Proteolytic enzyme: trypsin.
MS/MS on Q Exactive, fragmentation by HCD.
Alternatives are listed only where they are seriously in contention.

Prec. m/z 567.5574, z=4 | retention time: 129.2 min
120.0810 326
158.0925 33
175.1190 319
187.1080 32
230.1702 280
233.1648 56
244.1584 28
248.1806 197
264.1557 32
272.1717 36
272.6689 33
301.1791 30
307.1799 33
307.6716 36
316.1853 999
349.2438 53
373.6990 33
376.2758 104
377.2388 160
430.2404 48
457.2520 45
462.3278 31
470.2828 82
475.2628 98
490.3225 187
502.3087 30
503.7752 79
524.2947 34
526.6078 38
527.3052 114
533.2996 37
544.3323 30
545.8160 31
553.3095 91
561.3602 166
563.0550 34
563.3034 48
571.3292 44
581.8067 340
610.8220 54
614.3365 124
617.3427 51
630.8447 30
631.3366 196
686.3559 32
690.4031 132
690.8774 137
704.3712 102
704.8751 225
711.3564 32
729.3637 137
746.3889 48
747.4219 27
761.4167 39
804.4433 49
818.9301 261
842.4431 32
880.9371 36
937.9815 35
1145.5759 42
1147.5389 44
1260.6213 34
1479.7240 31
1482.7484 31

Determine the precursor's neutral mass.
Neutral mass = 4 × (m/z − 1.00728) = 2266.200 Da.

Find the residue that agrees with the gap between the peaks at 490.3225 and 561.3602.
Here the gap is 71.0377, a match for alanine (A) with its residue mass of 71.0371.

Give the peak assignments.
ion	m/z
y6++	316.1853
b8++	581.8067
immonium F	120.0810
y1	175.1190
whole tag	230.1702
b12++	818.9301
b10++	704.8751
b9++	631.3366
b2	490.3225
b3	561.3602
b1	377.2388
y7-NH3	729.3637
b4	690.4031
y6-NH3	614.3365
y5-NH3	527.3052
y10++	553.3095
y4-NH3	470.2828
y9++	503.7752
y11++	610.8220
a1	349.2438
b5	804.4433
y8++	430.2404
parent-NH3++++	563.3034
y7	746.3889
b8-NH3	1145.5759
b11++	761.4167
y14+++	526.6078
y6-NH3++	307.6716
y16-NH3++	880.9371
parent-H2O++++	563.0550
b7++	524.2947
y7++	373.6990
y5++	272.6689
y1-NH3	158.0925
y6-H2O++	307.1799
y5-NH3++	264.1557
y8-NH3	842.4431
a2	462.3278
y5	544.3323
y4++	244.1584

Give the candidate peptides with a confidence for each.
{"[+229.1629]-FIAENSRDVFIDSGGVRR": "99%"}

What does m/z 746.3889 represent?
You are looking at y7 at m/z 746.3889, which corresponds to the last 7 residues (DSGGVRR), charge 1+.